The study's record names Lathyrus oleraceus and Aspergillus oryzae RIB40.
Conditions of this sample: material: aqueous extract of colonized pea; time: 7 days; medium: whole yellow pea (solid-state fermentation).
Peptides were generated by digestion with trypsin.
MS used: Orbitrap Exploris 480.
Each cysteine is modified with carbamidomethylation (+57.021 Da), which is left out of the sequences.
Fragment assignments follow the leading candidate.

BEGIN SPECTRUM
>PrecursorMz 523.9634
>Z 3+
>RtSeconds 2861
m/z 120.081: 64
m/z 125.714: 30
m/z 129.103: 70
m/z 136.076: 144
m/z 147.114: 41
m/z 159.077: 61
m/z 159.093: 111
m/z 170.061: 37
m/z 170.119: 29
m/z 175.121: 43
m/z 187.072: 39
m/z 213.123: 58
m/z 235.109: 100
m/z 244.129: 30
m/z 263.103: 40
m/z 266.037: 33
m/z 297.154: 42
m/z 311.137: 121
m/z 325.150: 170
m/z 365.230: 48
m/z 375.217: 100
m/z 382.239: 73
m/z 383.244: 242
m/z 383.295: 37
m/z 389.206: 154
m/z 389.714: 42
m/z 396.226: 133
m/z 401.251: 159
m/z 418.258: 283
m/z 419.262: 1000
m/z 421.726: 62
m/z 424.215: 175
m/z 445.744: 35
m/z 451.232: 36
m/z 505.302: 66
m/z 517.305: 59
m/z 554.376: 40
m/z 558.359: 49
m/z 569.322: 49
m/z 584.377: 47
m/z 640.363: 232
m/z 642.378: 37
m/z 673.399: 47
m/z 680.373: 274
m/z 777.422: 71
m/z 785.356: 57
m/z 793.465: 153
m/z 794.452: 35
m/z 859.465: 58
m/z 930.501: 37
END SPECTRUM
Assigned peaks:
175.121 → y1 +R
517.305 → y4 +QLT
680.373 → y5 +Y
793.465 → y6 +L
930.501 → y7 +H
569.322 → b5
640.363 → b6 +A
777.422 → b7 +H
389.206 → b7^2
136.076 → imm(Y)
Call: MRPALAHLYQLTR
Reliability: 0.98
PTMs: none | Mass error: +4.7 ppm | Bond coverage: 6 of 12 | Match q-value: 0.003 | Observed mass: 1568.868 Da